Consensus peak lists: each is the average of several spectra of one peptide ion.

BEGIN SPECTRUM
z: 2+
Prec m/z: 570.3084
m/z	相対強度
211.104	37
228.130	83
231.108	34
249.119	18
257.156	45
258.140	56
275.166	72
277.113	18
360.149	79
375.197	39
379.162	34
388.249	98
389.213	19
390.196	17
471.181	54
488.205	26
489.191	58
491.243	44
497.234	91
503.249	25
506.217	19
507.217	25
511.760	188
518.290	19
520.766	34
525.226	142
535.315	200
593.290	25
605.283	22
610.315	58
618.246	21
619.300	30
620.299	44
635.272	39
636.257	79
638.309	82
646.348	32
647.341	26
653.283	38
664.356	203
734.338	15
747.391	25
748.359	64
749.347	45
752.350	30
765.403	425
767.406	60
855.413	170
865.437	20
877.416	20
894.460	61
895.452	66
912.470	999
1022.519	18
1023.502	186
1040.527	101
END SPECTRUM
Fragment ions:
211.10  b2-NH3
228.13  b2
231.11  int(FT-H2O)
249.12  int(FT)
257.16  y2-H2O
258.14  y2-NH3
275.17  y2
277.11  int(EF)
375.20  b3
388.25  y3
389.21  int(FIQ)
390.20  int(EFI)
491.24  int(TEFI)
506.22  int(QFTE)
511.76  y8-H2O^2
518.29  y4-NH3
520.77  y8^2
525.23  int(FTEF)
535.32  y4
605.28  b5
646.35  y5-H2O
647.34  y5-H2O iso1
664.36  y5
734.34  b6-H2O
747.39  y6-H2O
752.35  b6
765.40  y6
865.44  b7
894.46  y7-H2O
895.45  y7-H2O iso1
912.47  y7
1022.52  y8-H2O
1023.50  y8-NH3
1040.53  y8
Likeliest peptide: VQFTEFIQK (high)
Elemental formula: C54H82N12O15
Share of listed intensity explained: 75%
Order taken from the database: Q8-K9

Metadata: The biological material was derived from Zea mays. Fragmentation: CID.